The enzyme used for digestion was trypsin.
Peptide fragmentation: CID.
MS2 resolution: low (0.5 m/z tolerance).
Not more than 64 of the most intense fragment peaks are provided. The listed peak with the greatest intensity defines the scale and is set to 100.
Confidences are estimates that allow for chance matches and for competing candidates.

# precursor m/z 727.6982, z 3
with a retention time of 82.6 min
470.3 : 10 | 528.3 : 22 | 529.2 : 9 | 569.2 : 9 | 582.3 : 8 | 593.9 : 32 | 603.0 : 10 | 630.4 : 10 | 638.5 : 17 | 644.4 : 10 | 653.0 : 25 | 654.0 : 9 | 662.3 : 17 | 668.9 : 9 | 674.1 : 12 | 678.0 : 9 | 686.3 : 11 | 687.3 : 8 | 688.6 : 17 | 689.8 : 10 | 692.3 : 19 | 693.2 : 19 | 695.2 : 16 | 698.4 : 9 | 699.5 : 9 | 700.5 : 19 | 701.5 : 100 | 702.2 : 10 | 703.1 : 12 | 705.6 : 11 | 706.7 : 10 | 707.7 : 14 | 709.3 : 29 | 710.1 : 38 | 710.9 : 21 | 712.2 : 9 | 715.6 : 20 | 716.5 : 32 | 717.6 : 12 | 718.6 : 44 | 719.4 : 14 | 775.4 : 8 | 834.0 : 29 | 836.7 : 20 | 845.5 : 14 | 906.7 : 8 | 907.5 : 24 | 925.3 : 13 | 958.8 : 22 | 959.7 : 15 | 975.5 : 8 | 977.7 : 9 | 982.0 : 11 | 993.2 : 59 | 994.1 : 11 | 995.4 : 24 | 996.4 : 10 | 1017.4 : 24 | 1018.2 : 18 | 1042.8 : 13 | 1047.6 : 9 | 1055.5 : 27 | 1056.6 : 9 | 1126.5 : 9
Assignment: PVGNFFAFDMPLLYVHGEK
Conf.: high, 99%
Other possibilities: none found
Molecular formula: C105H149N23O26S | Calculated monoisotopic mass: 2180.0765 Da | Precursor error: -1.7 ppm | Share of listed intensity explained: 28% | Backbone bonds with an ion: 10 of 18 | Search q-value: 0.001 | Precursor neutral mass: 2180.073 Da
Marked peaks:
470.3	y4
569.2	y5
845.5	y7
1055.5	y9
528.3	y9(2+)
593.9	y10(2+)
834.0	y14(2+)
907.5	y15(2+)
993.2	y17(2+)
1042.8	y18(2+)
662.3	b6
995.4	b9
1126.5	b10
668.9	b12(2+)
996.4	b9+i
1056.6	y9+i